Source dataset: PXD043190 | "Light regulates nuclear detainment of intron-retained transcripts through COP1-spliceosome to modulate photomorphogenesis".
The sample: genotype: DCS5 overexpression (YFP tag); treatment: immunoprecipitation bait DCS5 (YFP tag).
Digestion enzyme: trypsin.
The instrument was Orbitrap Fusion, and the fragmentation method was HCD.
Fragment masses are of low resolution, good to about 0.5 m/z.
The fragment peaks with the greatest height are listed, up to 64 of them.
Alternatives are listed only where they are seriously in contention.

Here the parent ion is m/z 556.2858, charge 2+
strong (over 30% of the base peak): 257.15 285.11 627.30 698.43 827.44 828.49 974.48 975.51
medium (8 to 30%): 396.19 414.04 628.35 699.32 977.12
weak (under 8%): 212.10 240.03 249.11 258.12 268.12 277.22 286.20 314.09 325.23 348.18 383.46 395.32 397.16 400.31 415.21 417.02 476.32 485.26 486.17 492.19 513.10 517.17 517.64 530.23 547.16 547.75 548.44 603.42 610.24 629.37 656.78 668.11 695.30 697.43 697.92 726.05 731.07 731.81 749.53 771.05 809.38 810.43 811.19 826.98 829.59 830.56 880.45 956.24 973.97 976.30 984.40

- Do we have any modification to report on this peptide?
  No.

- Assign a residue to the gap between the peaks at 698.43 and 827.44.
  The spacing of 129.01 matches glutamate (E), whose residue mass is 129.04.

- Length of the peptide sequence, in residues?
  Peptide length = 10 residues.

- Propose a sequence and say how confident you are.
  - HFEAPINAGR - 0.99

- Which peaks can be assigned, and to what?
  257.15 -> a2 | 285.11 -> b2 | 314.09 -> y6++ | 348.18 -> b6++ | 396.19 -> b3-H2O | 414.04 -> b3 | 415.21 -> b3 iso1 | 485.26 -> b4 | 486.17 -> b4 iso1 | 530.23 -> y5 | 547.16 -> p-H2O++ | 610.24 -> y6-NH3 | 627.30 -> y6 | 628.35 -> y6 iso1 | 698.43 -> y7 | 827.44 -> y8 | 828.49 -> y8 iso1 | 974.48 -> y9 | 975.51 -> y9 iso1

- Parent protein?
  (thale cress) hypothetical protein (AT9943_LOCUS9770, A0A7G2EEM9), residues 376 to 385 (not unique: other genes encoding it, 3).